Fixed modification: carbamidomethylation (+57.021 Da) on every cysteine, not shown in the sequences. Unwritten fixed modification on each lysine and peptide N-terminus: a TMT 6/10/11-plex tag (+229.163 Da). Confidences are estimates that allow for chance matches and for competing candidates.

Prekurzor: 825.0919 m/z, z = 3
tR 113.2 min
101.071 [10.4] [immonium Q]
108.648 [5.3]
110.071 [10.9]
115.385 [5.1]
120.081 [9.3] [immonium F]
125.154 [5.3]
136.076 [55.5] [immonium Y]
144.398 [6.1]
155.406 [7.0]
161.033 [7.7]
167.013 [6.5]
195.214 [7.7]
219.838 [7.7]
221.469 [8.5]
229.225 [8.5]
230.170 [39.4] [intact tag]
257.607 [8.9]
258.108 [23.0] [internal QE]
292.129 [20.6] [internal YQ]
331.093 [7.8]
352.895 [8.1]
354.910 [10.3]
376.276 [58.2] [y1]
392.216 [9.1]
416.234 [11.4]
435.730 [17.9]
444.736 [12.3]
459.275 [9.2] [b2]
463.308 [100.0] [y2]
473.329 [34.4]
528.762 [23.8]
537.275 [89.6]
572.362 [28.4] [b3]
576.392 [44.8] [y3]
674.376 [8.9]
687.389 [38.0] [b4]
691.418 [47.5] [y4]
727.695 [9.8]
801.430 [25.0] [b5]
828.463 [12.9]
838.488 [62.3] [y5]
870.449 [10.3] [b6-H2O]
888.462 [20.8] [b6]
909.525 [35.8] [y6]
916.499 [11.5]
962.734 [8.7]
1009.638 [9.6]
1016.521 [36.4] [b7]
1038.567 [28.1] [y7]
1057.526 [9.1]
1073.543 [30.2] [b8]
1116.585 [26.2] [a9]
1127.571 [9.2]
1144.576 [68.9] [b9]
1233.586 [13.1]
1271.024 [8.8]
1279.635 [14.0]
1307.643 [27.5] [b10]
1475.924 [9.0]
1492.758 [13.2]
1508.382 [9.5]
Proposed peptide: QTIDNSQGAYQEAFDISK - near certain
Mods: only the fixed ones | Elemental formula: C102[13C]8H171N25[15N]2O37 | Intensity explained: 65% | Bonds covered: 16 of 17 | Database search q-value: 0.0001 | Species: Felis catus | Order not fixed by the main ion series: Q1-T2

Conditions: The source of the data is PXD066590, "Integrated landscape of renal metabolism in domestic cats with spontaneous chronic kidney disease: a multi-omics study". The specimen is from Felis catus. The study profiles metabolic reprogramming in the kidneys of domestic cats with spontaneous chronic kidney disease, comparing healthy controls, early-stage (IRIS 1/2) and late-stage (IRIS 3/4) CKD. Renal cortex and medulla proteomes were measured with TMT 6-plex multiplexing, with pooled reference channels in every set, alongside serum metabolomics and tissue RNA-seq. The proteins were cleaved with trypsin. The peptides were measured on Orbitrap Fusion Lumos.